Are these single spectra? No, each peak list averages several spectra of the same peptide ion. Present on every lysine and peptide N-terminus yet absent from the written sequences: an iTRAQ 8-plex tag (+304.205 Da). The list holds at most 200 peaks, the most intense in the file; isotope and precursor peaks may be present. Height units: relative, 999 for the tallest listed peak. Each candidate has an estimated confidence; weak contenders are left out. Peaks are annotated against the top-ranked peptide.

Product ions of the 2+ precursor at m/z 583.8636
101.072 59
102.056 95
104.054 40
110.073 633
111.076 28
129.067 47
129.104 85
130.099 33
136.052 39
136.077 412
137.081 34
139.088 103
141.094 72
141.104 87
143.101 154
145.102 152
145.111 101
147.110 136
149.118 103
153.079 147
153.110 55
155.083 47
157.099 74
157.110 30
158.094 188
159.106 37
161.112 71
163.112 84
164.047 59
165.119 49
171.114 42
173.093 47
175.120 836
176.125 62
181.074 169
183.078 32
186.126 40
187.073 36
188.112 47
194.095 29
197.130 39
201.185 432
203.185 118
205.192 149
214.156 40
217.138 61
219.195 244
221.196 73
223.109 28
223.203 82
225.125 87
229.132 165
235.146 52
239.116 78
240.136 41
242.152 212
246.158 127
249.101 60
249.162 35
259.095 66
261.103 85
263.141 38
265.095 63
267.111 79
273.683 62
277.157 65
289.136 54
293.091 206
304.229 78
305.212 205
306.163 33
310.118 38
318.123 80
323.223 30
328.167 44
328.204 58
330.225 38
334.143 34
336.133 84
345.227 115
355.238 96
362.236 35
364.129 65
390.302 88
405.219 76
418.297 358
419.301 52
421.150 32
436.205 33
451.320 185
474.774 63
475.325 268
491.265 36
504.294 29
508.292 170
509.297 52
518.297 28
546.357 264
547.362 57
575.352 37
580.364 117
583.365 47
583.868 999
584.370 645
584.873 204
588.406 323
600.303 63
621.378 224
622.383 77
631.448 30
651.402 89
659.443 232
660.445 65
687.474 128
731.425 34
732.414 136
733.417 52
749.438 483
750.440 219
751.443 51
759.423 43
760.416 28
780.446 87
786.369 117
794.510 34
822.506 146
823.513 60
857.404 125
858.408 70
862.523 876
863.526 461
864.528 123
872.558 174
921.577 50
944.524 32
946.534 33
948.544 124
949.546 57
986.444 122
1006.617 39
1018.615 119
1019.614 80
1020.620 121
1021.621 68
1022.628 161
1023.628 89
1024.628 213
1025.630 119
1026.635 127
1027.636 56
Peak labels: 175.120 [y1], 246.158 [y2], 345.227 [y3], 508.292 [y4], 621.378 [y5], 749.438 [y6], 418.297 [b1], 546.357 [b2], 659.443 [b3], 822.506 [b4], 921.577 [b5], 157.110 [y1-H2O], 158.094 [y1-NH3], 229.132 [y2-NH3], 328.204 [y3-NH3], 491.265 [y4-NH3], 732.414 [y6-NH3], 390.302 [a1], 631.448 [a3], 794.510 [a4], 575.352 [precursor-NH3++], 583.868 [precursor++], 405.219 [QLY internal], 101.072 [immonium Q], 136.077 [immonium Y], 305.212 [intact tag], 137.081 [immonium Y isotope], 176.125 [y1 isotope], 419.301 [b1 isotope], 509.297 [y4 isotope], 547.362 [b2 isotope], 584.370 [precursor++ isotope], 584.873 [precursor++ 2nd isotope], 622.383 [y5 isotope], 660.445 [b3 isotope], 733.417 [y6-NH3 isotope], 750.440 [y6 isotope], 751.443 [y6 2nd isotope], 823.513 [b4 isotope]
Suggested sequence: IQLYVAR (99%)
Chemical formula: C47[13C]7H91N14[15N]O13
Monoisotopic mass: 1165.7126 Da
Share of listed intensity explained: 39%
Residues the ladder does not order: none

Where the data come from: The material is from Escherichia coli. Fragmented using HCD.